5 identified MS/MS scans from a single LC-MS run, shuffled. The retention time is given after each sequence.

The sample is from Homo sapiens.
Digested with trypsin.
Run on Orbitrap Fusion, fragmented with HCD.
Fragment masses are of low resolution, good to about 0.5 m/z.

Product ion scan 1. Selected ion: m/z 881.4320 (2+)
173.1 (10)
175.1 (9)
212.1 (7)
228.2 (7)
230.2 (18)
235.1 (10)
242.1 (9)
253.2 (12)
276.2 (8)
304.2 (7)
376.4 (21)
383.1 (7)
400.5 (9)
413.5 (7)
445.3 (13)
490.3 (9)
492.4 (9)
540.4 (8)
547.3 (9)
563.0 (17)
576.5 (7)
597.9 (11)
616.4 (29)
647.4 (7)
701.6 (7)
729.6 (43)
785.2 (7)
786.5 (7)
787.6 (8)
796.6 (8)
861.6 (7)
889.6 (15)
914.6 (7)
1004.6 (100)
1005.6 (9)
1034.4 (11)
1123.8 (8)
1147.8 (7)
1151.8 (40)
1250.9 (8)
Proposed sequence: [TMT6plex]-GSLELC[Carbamidomethyl]DFVTASSF
Chance of being right: 99%
Next best: none
Explained peaks:
235.1  y2-H2O
253.2  y2
616.4  b4
701.6  a5
729.6  b5
861.6  a6
889.6  b6
1004.6  b7
1005.6  b7 isotope
1123.8  a8
1151.8  b8
1250.9  b9
RT: 135.2 min

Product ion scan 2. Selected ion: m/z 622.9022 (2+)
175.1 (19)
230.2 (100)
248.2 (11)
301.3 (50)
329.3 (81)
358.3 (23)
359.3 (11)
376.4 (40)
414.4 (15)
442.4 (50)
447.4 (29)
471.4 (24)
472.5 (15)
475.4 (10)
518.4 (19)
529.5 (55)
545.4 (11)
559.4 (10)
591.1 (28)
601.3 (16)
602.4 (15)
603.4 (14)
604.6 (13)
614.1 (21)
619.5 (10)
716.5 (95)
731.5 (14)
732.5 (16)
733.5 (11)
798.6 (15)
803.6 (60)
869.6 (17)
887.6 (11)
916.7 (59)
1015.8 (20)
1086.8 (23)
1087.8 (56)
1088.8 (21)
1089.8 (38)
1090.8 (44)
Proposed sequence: [TMT6plex]-VLSPTAAK[TMT6plex]
Chance of being right: 99%
Next best: none
Explained peaks:
301.3  a1
329.3  b1
358.3  y1-H2O
376.4  y1
414.4  a2
442.4  b2
447.4  y2
518.4  y3
529.5  b3
614.1  precursor-H2O^2+
619.5  y4
716.5  y5
798.6  b6
803.6  y6
869.6  b7
916.7  y7
RT: 32.6 min

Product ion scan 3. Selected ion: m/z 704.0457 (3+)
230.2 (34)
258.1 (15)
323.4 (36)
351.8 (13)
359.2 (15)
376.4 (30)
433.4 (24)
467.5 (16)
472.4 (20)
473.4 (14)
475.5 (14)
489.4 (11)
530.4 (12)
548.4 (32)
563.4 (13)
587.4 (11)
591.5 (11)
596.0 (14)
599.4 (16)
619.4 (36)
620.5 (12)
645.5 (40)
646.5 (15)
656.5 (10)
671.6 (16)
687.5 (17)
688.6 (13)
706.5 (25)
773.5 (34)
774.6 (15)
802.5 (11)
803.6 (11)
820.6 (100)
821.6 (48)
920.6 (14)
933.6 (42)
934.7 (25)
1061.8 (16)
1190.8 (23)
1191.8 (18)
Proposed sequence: [TMT6plex]-ELFSNLQEFAGPS[Formyl]GK[TMT6plex]
Chance of being right: 90%
Next best: none
Explained peaks:
323.4  y4^2+
351.8  y5^2+
359.2  b1
376.4  y1
433.4  y2
467.5  b6^2+
472.4  b2
530.4  y3-H2O
548.4  y3
591.5  a3
596.0  b8^2+
619.4  b3
620.5  b3 isotope
645.5  y4
646.5  y4 isotope
706.5  b4
773.5  y6
774.6  y6 isotope
802.5  b5-H2O
820.6  b5
821.6  b5 isotope
920.6  y7
933.6  b6
934.7  b6 isotope
1061.8  b7
1190.8  b8
1191.8  b8 isotope
RT: 105.6 min

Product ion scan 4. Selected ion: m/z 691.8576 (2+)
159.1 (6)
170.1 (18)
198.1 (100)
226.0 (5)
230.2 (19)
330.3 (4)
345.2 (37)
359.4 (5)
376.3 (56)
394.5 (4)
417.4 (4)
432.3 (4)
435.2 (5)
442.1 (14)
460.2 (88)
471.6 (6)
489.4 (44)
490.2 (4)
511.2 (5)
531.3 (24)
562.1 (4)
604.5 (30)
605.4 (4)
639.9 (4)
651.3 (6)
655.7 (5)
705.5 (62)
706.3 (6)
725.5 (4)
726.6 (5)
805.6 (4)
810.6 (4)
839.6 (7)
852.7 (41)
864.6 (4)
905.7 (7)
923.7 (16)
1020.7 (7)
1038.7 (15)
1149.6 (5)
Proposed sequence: [TMT6plex]-DDLNHVDLNV
Chance of being right: 95%
Next best: none
Explained peaks:
345.2  b1 or y3
432.3  a2
442.1  b2-H2O
460.2  b2 or y4
810.6  y7
923.7  y8 or b6
1038.7  y9 or b7
RT: 136.9 min

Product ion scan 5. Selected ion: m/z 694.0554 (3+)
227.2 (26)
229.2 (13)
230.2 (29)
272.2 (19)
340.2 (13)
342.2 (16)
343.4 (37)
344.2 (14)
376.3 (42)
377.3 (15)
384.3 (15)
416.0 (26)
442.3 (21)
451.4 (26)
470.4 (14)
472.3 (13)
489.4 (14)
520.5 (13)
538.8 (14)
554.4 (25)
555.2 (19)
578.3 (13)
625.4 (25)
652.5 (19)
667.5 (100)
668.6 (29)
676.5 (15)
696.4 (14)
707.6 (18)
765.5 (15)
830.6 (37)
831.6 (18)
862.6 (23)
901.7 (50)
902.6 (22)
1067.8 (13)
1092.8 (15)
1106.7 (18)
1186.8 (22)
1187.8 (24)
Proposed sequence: [TMT6plex]-IPNIYAIGDVVAGPMLAH
Chance of being right: 99%
Next best: none
Explained peaks:
227.2  y2
340.2  y3
343.4  b1
416.0  b5^2+
554.4  b3
625.4  y6
667.5  b4
668.6  b4 isotope
696.4  y7
707.6  y14^2+
830.6  b5
831.6  b5 isotope
901.7  b6
902.6  b6 isotope
1186.8  b9
RT: 143.5 min